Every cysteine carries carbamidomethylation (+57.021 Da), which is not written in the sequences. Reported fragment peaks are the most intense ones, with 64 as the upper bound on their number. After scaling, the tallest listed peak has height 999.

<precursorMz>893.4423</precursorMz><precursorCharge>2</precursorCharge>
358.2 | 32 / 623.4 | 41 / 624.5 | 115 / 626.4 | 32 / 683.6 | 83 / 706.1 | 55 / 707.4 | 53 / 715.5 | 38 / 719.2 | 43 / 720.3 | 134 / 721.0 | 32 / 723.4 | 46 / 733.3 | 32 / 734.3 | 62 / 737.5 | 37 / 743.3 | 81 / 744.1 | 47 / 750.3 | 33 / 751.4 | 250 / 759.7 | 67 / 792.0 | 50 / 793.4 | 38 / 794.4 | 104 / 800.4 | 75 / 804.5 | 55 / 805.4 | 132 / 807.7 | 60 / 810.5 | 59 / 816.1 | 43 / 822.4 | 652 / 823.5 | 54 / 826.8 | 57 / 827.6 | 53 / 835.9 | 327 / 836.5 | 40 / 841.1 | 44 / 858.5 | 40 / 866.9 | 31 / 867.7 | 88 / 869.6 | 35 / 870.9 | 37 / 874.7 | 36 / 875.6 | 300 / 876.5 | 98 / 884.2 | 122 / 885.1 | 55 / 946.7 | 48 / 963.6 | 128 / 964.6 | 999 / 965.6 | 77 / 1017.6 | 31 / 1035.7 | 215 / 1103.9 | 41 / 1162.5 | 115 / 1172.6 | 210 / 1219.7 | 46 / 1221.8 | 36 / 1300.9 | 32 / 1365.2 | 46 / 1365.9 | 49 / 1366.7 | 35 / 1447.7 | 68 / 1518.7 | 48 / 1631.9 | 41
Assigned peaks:
- b4, 358.2
- y6, 624.5
- a7, 723.4
- b7-H2O, 733.3
- b7-NH3, 734.3
- y14 2+, 743.3
- b7, 751.4
- y7-NH3, 793.4
- a8, 794.4
- y15 2+, 800.4
- b8-H2O, 804.5
- b8-NH3, 805.4
- y7, 810.5
- b8, 822.4
- b8 13C, 823.5
- y16 2+, 835.9
- y8, 867.7
- prec-H2O 2+, 884.2
- y9, 964.6
- y9 13C, 965.6
- y10-H2O, 1017.6
- y10, 1035.7
- b11, 1162.5
- y11, 1172.6
- b12, 1219.7
- b14, 1447.7
- b15, 1518.7
- b16, 1631.9
Suggested sequence: DANGQQHAPGWGLDALK(+8), near certain, 99%
Chemical formula: C71[13C]6H116N22[15N]2O25
Calculated mass: 1784.8685 Da
Precursor mass error: +0.8 ppm
Explained intensity: 67%
Cleavages seen: 14 of 16
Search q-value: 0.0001

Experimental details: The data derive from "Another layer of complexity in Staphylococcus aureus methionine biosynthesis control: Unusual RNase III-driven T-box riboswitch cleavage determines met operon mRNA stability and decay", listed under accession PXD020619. The analysed material came from Staphylococcus aureus subsp. aureus str. Newman. The sample was digested using trypsin. The spectra were recorded with CID fragmentation. Fragment masses are of low resolution, good to about 0.5 m/z.